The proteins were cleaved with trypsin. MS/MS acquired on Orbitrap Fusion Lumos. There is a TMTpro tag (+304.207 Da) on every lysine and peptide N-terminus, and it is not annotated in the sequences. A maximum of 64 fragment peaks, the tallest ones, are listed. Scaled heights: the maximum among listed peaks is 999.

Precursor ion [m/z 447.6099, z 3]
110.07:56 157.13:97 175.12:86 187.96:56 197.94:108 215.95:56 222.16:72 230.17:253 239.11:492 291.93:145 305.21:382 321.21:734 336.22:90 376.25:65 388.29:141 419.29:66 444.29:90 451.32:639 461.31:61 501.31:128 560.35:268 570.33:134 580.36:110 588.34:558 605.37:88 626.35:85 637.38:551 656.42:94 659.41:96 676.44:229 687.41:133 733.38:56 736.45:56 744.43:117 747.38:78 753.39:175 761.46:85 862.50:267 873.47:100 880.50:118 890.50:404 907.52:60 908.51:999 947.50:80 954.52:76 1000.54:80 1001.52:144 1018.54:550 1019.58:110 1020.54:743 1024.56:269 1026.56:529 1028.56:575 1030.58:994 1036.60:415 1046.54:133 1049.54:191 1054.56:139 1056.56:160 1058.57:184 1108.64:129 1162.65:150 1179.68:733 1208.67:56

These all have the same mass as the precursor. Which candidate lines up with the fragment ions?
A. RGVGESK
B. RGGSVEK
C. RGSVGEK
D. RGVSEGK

Candidate C. Totals of matched b and y ions: 4 for A, 6 for B, 9 for C and 5 for D.

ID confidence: 0.98
Marked peaks:
  305.21 cleaved tag
  451.32 y1
  461.31 b1
  501.31 b2-NH3
  580.36 y2
  588.34 b3-NH3
  605.37 b3
  637.38 y3
  687.41 b4-NH3
  736.45 y4
  744.43 b5-NH3
  761.46 b5
  862.50 a6
  873.47 b6-NH3
  880.50 y6
  890.50 b6